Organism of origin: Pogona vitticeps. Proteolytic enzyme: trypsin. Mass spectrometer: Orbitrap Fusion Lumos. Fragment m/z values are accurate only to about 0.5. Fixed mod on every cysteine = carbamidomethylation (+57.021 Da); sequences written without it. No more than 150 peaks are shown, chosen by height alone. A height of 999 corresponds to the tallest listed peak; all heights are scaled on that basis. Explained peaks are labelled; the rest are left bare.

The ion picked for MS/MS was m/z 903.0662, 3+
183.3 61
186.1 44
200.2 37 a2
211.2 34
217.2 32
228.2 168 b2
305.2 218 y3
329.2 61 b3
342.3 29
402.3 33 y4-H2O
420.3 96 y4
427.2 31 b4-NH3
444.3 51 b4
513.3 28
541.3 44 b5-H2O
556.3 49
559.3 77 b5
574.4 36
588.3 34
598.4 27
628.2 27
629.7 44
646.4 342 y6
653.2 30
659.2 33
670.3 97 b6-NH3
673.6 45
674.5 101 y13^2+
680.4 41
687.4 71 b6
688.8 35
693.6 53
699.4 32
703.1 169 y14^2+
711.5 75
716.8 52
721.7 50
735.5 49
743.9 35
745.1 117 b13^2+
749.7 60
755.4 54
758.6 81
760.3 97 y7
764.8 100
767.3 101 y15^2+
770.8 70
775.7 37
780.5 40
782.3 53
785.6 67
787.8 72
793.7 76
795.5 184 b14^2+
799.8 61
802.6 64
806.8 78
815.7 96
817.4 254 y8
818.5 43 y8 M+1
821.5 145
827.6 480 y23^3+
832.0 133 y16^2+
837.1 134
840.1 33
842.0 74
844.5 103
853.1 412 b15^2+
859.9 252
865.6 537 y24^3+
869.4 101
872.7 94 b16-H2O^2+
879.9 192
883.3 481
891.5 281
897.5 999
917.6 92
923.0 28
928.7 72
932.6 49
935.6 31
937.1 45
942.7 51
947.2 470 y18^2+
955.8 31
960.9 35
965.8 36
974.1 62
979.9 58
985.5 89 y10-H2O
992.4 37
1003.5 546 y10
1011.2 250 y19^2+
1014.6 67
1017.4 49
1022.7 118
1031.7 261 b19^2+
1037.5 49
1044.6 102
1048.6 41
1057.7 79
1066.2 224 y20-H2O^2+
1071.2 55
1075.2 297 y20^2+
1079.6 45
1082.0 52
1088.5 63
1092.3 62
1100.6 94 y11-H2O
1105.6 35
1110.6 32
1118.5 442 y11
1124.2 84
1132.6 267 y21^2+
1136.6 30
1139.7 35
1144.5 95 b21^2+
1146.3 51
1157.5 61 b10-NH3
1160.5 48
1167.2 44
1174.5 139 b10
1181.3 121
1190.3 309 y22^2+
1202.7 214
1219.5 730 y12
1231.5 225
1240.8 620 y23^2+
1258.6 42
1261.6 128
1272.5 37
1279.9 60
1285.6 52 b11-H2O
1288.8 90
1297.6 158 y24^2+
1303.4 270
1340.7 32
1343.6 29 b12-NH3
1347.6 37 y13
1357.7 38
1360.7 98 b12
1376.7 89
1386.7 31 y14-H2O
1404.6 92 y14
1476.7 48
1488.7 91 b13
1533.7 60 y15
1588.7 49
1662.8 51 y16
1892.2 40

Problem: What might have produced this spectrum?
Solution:
1. LNTDDQKTEEEGKTDGEGNPEDGTK | 99%